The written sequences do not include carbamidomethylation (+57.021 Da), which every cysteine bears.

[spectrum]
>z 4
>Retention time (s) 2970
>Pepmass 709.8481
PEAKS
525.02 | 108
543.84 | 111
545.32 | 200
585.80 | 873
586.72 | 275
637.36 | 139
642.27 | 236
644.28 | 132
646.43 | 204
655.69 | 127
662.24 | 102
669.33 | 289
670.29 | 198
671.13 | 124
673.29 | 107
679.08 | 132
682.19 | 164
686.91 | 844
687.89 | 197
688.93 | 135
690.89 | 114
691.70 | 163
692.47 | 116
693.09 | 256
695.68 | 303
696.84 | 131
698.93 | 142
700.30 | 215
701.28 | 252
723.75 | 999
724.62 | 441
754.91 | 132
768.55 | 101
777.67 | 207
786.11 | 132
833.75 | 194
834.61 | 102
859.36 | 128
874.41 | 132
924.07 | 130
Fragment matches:
* 585.80 = y11^2
* 723.75 = y13^2
* 874.41 = y16^2
* 924.07 = y17^2
* 646.43 = b12^2
* 695.68 = b13^2
* 777.67 = b14^2
* 859.36 = b8-H2O
* 545.32 = b10^2 or y15^3
* 686.91 = b13-H2O^2 or y19^3
Proposed peptide: ADVHEPEVIVDSVYLPPGPDHNSHGR (confidence 90%)
Chemical formula: C124H186N36O41 | Precursor mass error: +2.0 ppm | Intensity explained: 44% | Cleavages seen: 6 of 25 | Neutral mass: 2835.363 Da | Stretches of unproven order: A1-I9, D11-S12, P16-R26

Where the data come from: Cleavage enzyme: trypsin. These are CID spectra. MS2 resolution: low (0.5 m/z tolerance).